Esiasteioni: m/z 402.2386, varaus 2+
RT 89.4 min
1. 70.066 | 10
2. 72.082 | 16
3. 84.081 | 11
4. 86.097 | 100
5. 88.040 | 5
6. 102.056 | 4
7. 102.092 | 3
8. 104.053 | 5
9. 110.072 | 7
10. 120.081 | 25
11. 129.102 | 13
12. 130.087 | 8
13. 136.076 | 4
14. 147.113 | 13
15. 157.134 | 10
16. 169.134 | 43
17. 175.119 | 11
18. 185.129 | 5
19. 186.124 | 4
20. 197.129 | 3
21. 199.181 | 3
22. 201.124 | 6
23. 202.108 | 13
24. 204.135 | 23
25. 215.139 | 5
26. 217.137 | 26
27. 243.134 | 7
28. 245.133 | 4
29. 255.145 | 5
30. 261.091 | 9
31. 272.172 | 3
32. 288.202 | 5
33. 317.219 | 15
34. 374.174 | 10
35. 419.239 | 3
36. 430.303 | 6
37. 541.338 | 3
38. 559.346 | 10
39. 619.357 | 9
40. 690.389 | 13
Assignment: LMEIIGK (99%)
Molecular formula: C36H66N8O10S | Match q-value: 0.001 | Organism: Homo sapiens | Measured neutral mass: 802.463 Da | Order not shown by the fragments: none
Peak identities: y1 147.113; y2 204.135; y3 317.219; y4 430.303; y5 559.346; y6 690.389; b2 245.133; b3 374.174; y1-H2O 129.102; y1-NH3 130.087; y2-H2O 186.124; y5-H2O 541.338; a2 217.137; EI-CO internal 215.139; EI internal 243.134; ME internal 261.091; imm. K-NH3 84.081; imm. L/I 86.097; imm. E 102.056; imm. M 104.053

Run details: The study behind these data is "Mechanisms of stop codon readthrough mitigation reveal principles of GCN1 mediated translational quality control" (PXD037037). Organisms in this study: Caenorhabditis elegans and Homo sapiens. The digestion used trypsin. Fragmentation by HCD; spectra measured on Q Exactive HF.